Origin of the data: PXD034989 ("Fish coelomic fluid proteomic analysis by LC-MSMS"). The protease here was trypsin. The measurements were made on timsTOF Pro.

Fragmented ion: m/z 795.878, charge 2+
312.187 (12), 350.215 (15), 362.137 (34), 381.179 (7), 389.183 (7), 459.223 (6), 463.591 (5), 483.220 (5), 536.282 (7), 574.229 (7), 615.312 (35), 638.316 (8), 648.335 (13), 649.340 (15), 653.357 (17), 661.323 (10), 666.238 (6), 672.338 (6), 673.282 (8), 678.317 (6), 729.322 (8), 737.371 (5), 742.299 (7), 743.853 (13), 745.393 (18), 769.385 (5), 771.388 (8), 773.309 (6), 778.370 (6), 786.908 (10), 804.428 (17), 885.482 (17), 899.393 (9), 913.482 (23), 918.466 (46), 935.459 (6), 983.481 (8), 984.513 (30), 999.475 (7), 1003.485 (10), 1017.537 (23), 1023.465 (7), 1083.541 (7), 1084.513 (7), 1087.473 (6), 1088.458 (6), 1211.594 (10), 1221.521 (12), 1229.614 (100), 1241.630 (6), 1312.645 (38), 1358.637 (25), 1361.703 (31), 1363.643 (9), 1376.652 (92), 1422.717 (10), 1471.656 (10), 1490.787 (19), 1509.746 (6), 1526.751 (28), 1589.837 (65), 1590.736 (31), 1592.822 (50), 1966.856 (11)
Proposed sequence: DVM[Oxidation]PDVNGVLEQMK (high)
Molecular formula: C66H111N17O24S2
Share of listed intensity explained: 44%
Bond coverage: 6 of 13
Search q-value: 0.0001
Assigned peaks: 362.137 b3 | 389.183 y3-NH3 | 483.220 int PDVNG | 615.312 y11 2+ | 648.335 y5 | 673.282 b6 | 804.428 y7 | 918.466 y8 | 1017.537 y9 | 1211.594 y11-H2O | 1229.614 y11 | 1312.645 y12-CH4SO | 1358.637 y12-H2O | 1376.652 y12 | 1590.736 parent